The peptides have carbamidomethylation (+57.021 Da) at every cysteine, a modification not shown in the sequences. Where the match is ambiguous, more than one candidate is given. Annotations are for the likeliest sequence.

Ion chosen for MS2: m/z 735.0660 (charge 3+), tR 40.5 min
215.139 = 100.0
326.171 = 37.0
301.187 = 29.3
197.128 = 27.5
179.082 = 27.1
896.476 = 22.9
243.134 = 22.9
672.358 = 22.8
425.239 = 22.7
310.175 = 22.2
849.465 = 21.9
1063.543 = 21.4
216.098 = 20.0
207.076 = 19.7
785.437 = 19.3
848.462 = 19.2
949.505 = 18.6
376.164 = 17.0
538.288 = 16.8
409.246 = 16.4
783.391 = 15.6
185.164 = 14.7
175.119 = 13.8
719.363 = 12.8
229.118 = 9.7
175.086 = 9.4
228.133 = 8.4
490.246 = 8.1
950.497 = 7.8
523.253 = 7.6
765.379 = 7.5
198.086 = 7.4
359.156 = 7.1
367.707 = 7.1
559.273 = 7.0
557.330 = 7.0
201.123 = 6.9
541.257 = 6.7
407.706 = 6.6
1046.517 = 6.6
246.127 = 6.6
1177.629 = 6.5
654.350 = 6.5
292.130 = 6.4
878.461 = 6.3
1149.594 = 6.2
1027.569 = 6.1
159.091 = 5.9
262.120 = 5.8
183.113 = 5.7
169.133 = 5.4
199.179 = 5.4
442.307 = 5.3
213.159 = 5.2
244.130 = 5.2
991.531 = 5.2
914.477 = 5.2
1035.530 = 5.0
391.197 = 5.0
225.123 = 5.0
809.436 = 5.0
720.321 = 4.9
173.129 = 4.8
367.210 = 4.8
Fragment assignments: a2 (215.139) | internal-PVE (326.171) | b8-H2O (896.476) | b2 (243.134) | internal-PVEV (425.239) | y2 (310.175) | y9 (1063.543) | y7 (848.462) | y8 (949.505) | y4 (538.288) | y3 (409.246) | b7-H2O (783.391) | internal-DDK (359.156) | y6^2 (367.707) | y9-NH3 (1046.517) | b9 (1027.569) | b8 (914.477) | b2-H2O (225.123)
First choice: EIIDDKSLIINTNPVEVYK
Confidence in the match: 0.99
Modifications: none
Molecular formula: C99H163N23O33
Calculated mass: 2202.1784 Da
Matched intensity: 45%
Bonds covered: 10 of 18
Precursor neutral mass: 2202.176 Da
Residues the ladder does not order: E1-I2, I3-L8, P14-V15, Y18-K19

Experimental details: Organism: Homo sapiens. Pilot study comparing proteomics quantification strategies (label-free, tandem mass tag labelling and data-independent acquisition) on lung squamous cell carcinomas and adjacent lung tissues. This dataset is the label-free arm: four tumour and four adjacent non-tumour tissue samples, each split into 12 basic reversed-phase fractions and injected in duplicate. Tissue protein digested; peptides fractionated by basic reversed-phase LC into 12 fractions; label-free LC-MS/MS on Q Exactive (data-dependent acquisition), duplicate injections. Sample conditions: material: lung tissue; clinical group: lung squamous cell carcinoma tumor; method: label-free LC-MS/MS, Q Exactive, basic reversed-phase fractionation; fraction: bRPLC fraction 07. Digestion was done with trypsin. Method used for fragmentation: HCD.